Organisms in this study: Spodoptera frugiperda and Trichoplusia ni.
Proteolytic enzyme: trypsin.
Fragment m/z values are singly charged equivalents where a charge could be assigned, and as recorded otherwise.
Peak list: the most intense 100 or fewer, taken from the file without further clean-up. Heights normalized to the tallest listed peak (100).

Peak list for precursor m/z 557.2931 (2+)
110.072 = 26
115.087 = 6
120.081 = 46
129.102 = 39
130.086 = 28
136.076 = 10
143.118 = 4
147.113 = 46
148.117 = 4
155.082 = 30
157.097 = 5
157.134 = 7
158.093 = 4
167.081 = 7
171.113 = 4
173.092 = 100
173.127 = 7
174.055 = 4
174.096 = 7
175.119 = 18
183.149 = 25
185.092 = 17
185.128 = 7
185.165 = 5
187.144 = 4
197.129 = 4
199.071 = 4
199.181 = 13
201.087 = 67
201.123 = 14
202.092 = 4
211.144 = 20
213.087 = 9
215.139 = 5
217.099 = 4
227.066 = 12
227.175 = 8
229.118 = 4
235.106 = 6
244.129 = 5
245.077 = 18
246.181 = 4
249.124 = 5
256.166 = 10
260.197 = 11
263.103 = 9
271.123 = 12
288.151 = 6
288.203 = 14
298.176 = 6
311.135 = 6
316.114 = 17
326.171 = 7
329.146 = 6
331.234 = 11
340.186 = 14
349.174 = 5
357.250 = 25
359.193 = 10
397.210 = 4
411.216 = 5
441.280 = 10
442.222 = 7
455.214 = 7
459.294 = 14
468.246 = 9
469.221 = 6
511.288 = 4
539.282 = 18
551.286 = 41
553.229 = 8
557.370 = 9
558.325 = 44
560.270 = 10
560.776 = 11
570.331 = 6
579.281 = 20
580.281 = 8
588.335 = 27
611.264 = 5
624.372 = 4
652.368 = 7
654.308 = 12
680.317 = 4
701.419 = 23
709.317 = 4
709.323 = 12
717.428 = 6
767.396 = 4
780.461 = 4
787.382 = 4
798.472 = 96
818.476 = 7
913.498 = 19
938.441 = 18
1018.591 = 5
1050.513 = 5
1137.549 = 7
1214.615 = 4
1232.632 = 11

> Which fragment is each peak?
147.11 (y1 +K) | 260.20 (y2 +L) | 331.23 (y3 +A) | 459.29 (y4 +Q) | 588.34 (y5 +E) | 701.42 (y6 +L) | 798.47 (y7 +P) | 913.50 (y8 +D) | 201.09 (b2 +AE) | 316.11 (b3 +D) | 129.10 (y1-18) | 130.09 (y1-17) | 441.28 (y4-18) | 570.33 (y5-18) | 780.46 (y7-18) | 173.09 (a2) | 311.14 (int. EQA-18) | 326.17 (int. DPL) | 329.15 (int. EQA) | 340.19 (int. PLE) | 455.21 (int. EDPL) | 468.25 (int. PLEQ) | 539.28 (int. PLEQA) | 652.37 (int. PLEQAL) | 148.12 (y1+i) | 174.10 (a2+i) | 202.09 (b2+i)

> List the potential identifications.
AEDPLEQALK
Match confidence: secure, 99%

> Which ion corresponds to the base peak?
m/z 173.092 = a2; the first 2 residues (AE), charge 1+, minus CO.

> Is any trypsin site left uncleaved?
No missed cleavages.